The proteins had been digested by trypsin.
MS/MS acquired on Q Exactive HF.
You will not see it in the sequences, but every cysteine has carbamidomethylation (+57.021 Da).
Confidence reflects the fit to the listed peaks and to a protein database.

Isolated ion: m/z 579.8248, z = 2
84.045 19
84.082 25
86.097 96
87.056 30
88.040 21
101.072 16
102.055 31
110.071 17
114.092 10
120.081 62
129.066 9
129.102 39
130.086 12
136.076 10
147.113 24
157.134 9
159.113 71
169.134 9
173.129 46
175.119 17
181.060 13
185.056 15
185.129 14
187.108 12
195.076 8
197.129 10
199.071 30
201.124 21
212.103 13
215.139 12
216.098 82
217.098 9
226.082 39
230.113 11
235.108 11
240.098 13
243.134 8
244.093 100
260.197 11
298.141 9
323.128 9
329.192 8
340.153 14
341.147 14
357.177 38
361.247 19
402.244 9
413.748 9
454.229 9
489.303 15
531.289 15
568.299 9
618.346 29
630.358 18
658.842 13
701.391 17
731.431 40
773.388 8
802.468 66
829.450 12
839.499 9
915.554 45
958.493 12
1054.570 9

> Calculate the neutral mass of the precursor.
By the relation M = (m/z − 1.00728) × 2, M is 1157.635 Da.

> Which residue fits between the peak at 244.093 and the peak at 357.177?
The gap amounts to 113.084; the matching residue is leucine or isoleucine (L/I) at residue mass 113.084.

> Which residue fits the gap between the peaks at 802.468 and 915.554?
The step is 113.086; leucine or isoleucine (L/I) has residue mass 113.084 and matches it.

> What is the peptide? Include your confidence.
NELALEQTLK
Conf.: 99%

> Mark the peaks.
{"y1 +K": 147.113, "y2 +L": 260.197, "y3 +T": 361.247, "y4 +Q": 489.303, "y5 +E": 618.346, "y6 +L": 731.431, "y7 +A": 802.468, "y8 +L": 915.554, "b2 +NE": 244.093, "b3 +L": 357.177, "y1-18": 129.102, "y1-17": 130.086, "b2-18": 226.082, "b3-17": 340.153, "a1": 87.056, "a2": 216.098, "internal LA-28": 157.134, "internal LA": 185.129, "internal TL-18": 197.129, "internal QT-18": 212.103, "internal TL": 215.139, "internal QT": 230.113, "internal EL": 243.134, "Imm-E-18": 84.045, "Imm-K-17": 84.082, "Imm-L/I": 86.097, "Imm-Q": 101.072, "Imm-E": 102.055}

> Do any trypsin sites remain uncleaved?
None.

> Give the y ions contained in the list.
y1, y2, y3, y4, y5, y6, y7 and y8.

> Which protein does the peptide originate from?
Uncharacterized protein (DPMN_135581, A0A9D4JBU9), residues 44 to 53; it is shared, with other genes numbering 6.

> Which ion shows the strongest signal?
The peak at m/z 244.093 is b2: the first 2 residues (NE), charge 1+.